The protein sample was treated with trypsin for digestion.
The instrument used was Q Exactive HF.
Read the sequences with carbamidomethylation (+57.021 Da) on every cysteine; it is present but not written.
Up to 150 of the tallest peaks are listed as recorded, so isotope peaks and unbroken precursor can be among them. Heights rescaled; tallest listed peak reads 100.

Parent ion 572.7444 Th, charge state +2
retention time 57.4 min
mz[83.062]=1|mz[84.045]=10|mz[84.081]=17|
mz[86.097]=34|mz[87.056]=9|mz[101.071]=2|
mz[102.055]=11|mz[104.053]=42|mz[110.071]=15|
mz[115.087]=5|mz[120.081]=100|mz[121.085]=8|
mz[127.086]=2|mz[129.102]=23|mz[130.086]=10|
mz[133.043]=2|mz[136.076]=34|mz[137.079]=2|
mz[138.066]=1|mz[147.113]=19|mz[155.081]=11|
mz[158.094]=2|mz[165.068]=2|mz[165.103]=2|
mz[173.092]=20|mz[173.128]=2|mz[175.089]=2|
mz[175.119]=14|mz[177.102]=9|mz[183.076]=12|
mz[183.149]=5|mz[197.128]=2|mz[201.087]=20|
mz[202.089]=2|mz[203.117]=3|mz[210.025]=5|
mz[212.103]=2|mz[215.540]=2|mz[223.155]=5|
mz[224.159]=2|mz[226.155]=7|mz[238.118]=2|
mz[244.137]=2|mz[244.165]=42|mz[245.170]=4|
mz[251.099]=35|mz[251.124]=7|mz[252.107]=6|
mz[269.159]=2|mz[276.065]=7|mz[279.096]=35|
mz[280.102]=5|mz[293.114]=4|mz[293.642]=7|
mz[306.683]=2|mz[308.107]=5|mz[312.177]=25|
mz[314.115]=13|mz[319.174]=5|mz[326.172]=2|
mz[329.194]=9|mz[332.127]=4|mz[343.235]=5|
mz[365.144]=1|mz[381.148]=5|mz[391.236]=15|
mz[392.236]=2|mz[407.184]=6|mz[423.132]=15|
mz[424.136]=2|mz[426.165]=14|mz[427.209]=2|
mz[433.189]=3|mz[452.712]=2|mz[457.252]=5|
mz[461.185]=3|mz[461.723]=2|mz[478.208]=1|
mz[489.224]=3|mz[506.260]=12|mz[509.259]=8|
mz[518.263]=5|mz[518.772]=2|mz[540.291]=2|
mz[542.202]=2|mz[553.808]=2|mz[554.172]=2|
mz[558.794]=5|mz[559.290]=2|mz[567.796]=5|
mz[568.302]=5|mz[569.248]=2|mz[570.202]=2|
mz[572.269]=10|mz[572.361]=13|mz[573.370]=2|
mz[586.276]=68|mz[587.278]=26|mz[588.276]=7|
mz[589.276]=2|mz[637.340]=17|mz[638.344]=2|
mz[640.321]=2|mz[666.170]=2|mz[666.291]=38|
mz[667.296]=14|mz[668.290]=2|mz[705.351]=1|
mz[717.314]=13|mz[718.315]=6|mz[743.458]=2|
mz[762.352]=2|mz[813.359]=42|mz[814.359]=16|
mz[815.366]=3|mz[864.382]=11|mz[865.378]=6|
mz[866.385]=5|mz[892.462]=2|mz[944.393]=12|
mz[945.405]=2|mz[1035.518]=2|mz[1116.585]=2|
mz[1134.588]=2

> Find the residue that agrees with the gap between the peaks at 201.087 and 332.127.
A gap of 131.040 fits methionine (M), residue mass 131.040.

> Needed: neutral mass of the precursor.
In daltons, 1143.474, from (m/z − 1.00728) × 2.

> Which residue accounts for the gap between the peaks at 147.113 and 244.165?
The peaks are 97.052 apart, matching proline (P) with residue mass 97.053.

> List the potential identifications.
EAMFCDFPK - very high

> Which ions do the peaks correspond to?
84.045 -> E-H2O immonium; 84.081 -> K-NH3 immonium; 102.055 -> a1; 104.053 -> M immonium; 120.081 -> F immonium; 121.085 -> F immonium iso1; 129.102 -> y1-H2O; 130.086 -> y1-NH3; 133.043 -> C(cam) immonium; 147.113 -> y1; 173.092 -> a2; 183.076 -> b2-H2O; 201.087 -> b2; 202.089 -> b2 iso1; 226.155 -> y2-H2O; 244.165 -> y2; 245.170 -> y2 iso1; 276.065 -> internal CD; 308.107 -> internal FC; 314.115 -> b3-H2O; 332.127 -> b3; 391.236 -> y3; 392.236 -> y3 iso1; 407.184 -> y6++; 423.132 -> internal FCD; 424.136 -> internal FCD iso1; 461.185 -> b4-H2O; 506.260 -> y4; 554.172 -> internal MFCD; 570.202 -> internal FCDF; 666.291 -> y5; 667.296 -> y5 iso1; 813.359 -> y6; 814.359 -> y6 iso1; 815.366 -> y6 iso2; 944.393 -> y7

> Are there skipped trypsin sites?
There are none.

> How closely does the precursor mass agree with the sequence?
Theory gives m/z 572.7437; the error is then +1.2 ppm.